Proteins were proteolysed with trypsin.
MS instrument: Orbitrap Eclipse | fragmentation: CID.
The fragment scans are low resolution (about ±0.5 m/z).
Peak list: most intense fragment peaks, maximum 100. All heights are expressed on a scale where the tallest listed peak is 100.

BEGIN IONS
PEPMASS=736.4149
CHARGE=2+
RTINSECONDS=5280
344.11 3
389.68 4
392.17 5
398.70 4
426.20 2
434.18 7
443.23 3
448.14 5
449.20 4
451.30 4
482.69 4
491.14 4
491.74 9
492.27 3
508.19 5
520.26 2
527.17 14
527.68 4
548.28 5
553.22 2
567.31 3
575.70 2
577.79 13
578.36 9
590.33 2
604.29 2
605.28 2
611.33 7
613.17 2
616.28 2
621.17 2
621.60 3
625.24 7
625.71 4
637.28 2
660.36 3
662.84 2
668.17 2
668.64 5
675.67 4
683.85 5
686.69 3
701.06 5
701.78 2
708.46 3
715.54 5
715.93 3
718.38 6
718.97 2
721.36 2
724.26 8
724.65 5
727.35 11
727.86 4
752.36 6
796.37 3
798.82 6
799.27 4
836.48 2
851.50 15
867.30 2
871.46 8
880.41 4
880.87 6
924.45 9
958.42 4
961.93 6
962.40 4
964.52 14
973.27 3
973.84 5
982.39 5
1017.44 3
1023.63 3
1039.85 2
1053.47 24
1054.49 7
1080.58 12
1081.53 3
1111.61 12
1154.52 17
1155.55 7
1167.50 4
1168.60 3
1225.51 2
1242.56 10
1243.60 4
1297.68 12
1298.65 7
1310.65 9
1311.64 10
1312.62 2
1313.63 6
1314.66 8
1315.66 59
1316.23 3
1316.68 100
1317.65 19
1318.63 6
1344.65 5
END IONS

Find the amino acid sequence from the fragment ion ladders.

The precursor at m/z 736.4149 with charge 2+ has a neutral mass of 1470.815 Da.

y ions in order from the C-terminus, measured from water plus a proton (19.018):
y? 508.19: +489.17 = a gap (could be G + K(+304.21), in either order)
y? 924.45: +416.26 = residues left unassigned
y? 1023.63: +99.18 = V
y? 1080.58: +56.95 = G
Beyond the last y ion, up to the whole peptide (MH+): 391.24 = S with the terminal +304.21

With a proton (1.007) as the starting point, the b ladder from the N-terminus reads:
b1 392.17: +391.16 = S with the terminal +304.21
b? 548.28: +156.11 = a gap (could be R, or G + V, in either order)
b? 605.28: +57.00 = G
b? 752.36: +147.08 = F
b? 851.50: +99.14 = V
b? 964.52: +113.02 = L/I
b? 1111.61: +147.09 = F
b? 1297.68: +186.07 = a gap (could be W, or A + D, or E + G, or S + V, in either order)
Gap between the last b ion and the whole peptide (MH+, less water): 156.13 = R

That gives [+304.2071]-SGVGFVLF<gap 186.07>R; these steps do not settle the rest. Each L may be isoleucine.

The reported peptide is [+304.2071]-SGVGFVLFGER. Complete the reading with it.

GE accounts for the 186.07 gap (calc. 186.064).
Whole peptide: calculated 1470.816 Da, measured 1470.815.

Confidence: secure, 99%
Annotation: 344.11 y3-17; 392.17 b1; 508.19 y4; 520.26 a3; 548.28 b3; 604.29 y5-17; 605.28 b4; 727.35 parent-18^2; 752.36 b5; 851.50 b6; 924.45 y8; 964.52 b7; 1023.63 y9; 1080.58 y10; 1081.53 y10 13C; 1111.61 b8; 1297.68 b10; 1298.65 b10 13C